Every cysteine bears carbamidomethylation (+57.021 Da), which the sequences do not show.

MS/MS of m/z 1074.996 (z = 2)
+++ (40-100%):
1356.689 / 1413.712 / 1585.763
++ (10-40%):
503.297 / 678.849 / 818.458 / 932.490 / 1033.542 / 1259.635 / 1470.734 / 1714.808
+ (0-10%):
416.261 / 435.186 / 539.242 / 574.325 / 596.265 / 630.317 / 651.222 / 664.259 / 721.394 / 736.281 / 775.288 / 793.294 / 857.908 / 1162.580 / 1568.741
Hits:
  AAYEEN[+0.9840]GGPPETNPFASGAIR (99%)
PTMs: deamidation on N6
Share of listed intensity explained: 99%
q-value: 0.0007
Measured neutral mass: 2147.977 Da
Fragment matches: y4+ 416.261; b4+ 435.186; y5+ 503.297; int. PPETN 539.242; y6+ 574.325; y12++ 630.317; y13++ 678.849; y7+ 721.394; b7+ 736.281; b8-H2O+ 775.288; b8+ 793.294; y8+ 818.458; y17++ 857.908; y9+ 932.490; y10+ 1033.542; y11+ 1162.580; y12+ 1259.635; y13+ 1356.689; y14+ 1413.712; y15+ 1470.734; y16-NH3+ 1568.741; y16+ 1585.763; y17+ 1714.808

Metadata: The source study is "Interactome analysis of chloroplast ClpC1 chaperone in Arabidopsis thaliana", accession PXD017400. Sample origin: Arabidopsis thaliana. Conditions of this sample: material: rosette leaf, StrepTactin affinity eluate. Protease for the digest: trypsin. MS instrument: Q Exactive.